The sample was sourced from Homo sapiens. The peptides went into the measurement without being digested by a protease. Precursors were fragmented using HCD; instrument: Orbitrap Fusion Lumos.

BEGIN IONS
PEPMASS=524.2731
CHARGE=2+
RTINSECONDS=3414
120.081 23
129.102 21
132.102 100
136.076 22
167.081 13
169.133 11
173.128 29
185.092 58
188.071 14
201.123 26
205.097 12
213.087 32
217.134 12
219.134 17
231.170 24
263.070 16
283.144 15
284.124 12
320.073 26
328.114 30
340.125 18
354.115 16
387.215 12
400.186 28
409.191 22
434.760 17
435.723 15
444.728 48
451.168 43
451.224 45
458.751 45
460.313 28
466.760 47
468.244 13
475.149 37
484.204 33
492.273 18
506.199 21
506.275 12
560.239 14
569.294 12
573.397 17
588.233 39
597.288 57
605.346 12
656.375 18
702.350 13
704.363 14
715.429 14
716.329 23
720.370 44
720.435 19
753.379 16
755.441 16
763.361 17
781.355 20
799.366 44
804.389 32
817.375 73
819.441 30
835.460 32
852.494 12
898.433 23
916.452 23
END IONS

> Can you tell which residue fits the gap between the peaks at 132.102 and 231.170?
Measured gap 99.068 versus residue mass 99.068: a match to valine (V).

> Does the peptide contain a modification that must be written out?
Yes. To be listed: oxidation on M4.

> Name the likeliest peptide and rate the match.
{"DPDM(+15.99)IKTVL": "high, 99%"}

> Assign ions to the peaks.
mz,ion
132.102,y1
231.170,y2
460.313,y4
573.397,y5
720.435,y6
835.460,y7
466.760,y8^2+
213.087,b2
328.114,b3
475.149,b4
588.233,b5
716.329,b6
817.375,b7
409.191,b7^2+
916.452,b8
434.760,y8-CH4SO^2+
753.379,b7-CH4SO
799.366,b7-H2O
400.186,b7-H2O^2+
898.433,b8-H2O
185.092,a2
560.239,a5
492.273,prec-CH4SO^2+
173.128,int(TV-CO)
201.123,int(TV)
263.070,int(DM(+15.99))
702.350,int(PDM(+15.99)IKT)

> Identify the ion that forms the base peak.
What appears at m/z 132.102 is y1, namely the last residue (L), charge 1+.

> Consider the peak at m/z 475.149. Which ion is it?
The peak at m/z 475.149 is the ion b4, which here means the first 4 residues (DPDM), charge 1+.

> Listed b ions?
b2, b3, b4, b5, b6, b7 and b8.